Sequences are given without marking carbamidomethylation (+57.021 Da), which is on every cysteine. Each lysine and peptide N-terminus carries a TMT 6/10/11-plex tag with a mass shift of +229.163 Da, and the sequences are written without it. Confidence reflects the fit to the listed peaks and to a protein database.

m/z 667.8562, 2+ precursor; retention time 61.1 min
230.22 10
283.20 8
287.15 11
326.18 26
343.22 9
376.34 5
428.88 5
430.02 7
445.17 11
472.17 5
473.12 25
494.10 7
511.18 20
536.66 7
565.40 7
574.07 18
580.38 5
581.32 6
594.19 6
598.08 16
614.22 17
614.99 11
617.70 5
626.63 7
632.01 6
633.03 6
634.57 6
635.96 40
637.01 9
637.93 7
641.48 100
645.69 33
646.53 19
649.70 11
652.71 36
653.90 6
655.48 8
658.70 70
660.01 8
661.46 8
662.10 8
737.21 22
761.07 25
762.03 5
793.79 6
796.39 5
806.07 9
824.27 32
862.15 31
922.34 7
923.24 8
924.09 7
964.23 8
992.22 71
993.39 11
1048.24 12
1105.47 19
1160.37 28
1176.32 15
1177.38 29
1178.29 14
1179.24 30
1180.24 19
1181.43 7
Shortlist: {"GWTYSPAPAR": "very strong"}
Formula: C59[13C]4H92N15[15N]O16
Calculated monoisotopic mass: 1333.6982 Da
Backbone bonds with an ion: 7 of 9
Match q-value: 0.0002
Precursor neutral mass: 1333.698 Da
Order taken from the database: P6-A7, P8-A9
Assignments: y3 at 343.22 | y5 at 511.18 | y6 at 598.08 | y7 at 761.07 | y8 at 862.15 | y9 at 1048.24 | b1 at 287.15 | b2 at 473.12 | b3 at 574.07 | b4 at 737.21 | b5 at 824.27 | b7 at 992.22 | b9 at 1160.37 | y5-NH3 at 494.10 | b5-H2O at 806.07 | a2 at 445.17 | prec-H2O 2+ at 658.70 | y7 isotope at 762.03 | b7 isotope at 993.39

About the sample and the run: Sampled organism(s): Mus musculus. The digesting enzyme was trypsin. Fragment ions were generated by CID. Fragment masses are of low resolution, good to about 0.5 m/z.